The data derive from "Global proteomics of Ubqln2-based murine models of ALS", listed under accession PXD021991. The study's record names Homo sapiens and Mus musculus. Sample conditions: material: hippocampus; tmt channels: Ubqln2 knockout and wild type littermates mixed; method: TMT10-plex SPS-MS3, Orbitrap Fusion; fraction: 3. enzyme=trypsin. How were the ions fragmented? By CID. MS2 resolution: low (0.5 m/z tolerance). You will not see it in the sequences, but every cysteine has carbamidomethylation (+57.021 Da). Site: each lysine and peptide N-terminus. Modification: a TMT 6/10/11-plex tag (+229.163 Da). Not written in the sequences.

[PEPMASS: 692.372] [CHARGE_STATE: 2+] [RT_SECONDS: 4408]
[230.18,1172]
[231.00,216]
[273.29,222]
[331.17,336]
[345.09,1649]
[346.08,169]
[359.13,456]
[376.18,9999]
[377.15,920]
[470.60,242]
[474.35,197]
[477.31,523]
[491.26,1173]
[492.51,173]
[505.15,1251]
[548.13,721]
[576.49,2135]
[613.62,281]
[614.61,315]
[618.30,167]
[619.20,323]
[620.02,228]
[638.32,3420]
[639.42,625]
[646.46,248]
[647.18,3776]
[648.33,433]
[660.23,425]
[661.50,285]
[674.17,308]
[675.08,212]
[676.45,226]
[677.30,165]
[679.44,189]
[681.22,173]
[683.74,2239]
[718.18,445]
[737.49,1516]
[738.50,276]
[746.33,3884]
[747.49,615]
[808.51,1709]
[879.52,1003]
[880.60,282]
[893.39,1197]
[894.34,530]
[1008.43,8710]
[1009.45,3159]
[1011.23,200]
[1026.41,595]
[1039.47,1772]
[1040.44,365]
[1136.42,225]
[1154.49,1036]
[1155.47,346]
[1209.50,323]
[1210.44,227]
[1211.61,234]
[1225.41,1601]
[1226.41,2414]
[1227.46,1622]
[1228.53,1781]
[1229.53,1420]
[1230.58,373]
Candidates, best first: {"DCAAVFDK": "near certain"}
Modified residues: only the fixed ones; Theoretical neutral mass: 1382.7270 Da; Bonds covered: 7 of 7; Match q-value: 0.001; Measured neutral mass: 1382.729 Da; Residues whose order the peaks leave open: none
Matched peaks: {"376.18": "y1 +K", "491.26": "y2 +D", "638.32": "y3 +F", "737.49": "y4 +V", "808.51": "y5 +A", "879.52": "y6 +A", "1039.47": "y7 +C", "345.09": "b1 +D", "505.15": "b2 +C", "647.18": "b4 +AA", "746.33": "b5 +V", "893.39": "b6 +F", "1008.43": "b7 +D", "359.13": "y1-NH3", "477.31": "a2", "548.13": "a3", "377.15": "y1 M+1", "639.42": "y3 M+1", "648.33": "b4 M+1", "738.50": "y4 M+1", "747.49": "b5 M+1", "880.60": "y6 M+1", "894.34": "b6 M+1", "1009.45": "b7 M+1", "1040.44": "y7 M+1"}